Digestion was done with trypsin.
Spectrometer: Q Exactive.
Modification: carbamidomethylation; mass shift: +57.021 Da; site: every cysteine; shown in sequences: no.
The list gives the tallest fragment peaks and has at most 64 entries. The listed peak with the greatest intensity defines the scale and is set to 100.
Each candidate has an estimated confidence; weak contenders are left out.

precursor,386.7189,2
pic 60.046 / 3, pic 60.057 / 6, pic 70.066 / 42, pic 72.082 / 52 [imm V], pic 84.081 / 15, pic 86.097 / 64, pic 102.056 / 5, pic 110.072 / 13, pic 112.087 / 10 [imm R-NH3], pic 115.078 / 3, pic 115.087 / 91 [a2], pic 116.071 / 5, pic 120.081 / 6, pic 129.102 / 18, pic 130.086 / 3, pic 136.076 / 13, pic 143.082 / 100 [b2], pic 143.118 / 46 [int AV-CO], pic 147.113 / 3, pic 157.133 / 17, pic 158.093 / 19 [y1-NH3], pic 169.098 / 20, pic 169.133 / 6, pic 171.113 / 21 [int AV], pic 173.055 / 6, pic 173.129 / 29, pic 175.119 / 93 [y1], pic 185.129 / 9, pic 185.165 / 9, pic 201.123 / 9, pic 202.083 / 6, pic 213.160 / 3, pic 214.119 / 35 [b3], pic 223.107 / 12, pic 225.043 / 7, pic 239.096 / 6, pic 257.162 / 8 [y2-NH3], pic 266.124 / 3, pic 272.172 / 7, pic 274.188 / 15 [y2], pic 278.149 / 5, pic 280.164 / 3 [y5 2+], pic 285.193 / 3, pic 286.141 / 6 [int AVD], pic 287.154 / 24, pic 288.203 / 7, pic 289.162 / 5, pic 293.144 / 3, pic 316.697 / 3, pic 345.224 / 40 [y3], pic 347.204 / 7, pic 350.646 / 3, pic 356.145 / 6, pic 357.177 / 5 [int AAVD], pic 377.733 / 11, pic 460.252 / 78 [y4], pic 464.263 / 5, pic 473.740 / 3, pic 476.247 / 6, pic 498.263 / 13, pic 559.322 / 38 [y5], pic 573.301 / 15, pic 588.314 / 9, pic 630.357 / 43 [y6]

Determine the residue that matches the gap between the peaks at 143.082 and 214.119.
A gap of 71.037 fits alanine (A), residue mass 71.037.

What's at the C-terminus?
Residue: arginine (R).

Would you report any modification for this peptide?
No, there is none to report.

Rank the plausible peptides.
1. AAAVDAVR (0.99)

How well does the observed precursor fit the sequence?
The calculated m/z equals 386.7192; accordingly, the error equals -0.8 ppm.